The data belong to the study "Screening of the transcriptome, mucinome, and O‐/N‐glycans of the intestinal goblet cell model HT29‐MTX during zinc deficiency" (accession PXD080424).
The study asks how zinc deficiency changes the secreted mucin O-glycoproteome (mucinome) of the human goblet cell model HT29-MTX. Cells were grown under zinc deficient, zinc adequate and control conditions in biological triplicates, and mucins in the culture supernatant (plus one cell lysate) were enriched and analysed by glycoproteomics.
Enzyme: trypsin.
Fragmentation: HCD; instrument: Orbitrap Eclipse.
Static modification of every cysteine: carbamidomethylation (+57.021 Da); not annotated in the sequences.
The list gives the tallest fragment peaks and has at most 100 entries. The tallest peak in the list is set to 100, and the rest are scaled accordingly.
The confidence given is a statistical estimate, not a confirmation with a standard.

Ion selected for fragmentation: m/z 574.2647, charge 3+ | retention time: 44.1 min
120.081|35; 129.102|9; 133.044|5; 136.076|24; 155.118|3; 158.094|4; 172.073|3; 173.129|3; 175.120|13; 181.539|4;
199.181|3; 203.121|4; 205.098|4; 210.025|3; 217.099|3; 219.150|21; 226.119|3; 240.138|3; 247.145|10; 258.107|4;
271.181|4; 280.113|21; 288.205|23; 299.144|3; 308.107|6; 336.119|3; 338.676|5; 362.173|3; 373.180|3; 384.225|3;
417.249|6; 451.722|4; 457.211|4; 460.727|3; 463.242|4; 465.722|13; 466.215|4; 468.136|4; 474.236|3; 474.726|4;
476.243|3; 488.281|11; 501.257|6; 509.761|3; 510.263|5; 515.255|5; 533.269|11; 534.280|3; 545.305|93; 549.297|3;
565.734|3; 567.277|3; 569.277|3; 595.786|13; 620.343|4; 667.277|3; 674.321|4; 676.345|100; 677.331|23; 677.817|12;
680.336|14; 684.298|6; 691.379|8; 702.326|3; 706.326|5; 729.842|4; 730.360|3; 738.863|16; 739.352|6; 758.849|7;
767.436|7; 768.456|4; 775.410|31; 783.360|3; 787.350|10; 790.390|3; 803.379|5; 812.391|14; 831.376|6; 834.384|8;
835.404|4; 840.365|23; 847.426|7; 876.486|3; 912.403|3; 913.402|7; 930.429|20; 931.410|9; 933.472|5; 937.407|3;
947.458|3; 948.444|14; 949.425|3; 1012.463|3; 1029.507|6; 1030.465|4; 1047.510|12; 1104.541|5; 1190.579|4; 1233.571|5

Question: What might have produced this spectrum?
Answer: FGYYGDALQQDCRK (prob. 99%)

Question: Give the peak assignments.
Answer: {"imm(F)": 120.081, "y1-H2O": 129.102, "imm(C(cam))": 133.044, "imm(Y)": 136.076, "b2": 205.098, "y3": 463.242, "y7-NH3^2": 465.722, "y7^2": 474.236, "y8^2": 509.761, "y9^2": 567.277, "y10^2": 595.786, "y5": 706.326, "y12^2": 758.849, "y13^2": 787.350, "y6": 834.384, "y7-NH3": 930.429, "y7": 947.458, "y10": 1190.579}
Probable second peptide in the scan: CFCFGATER [z=2] - y1 175.120, b2 308.107, b3 468.136, y4 476.243, y5 533.269, y6 680.336, y7 840.365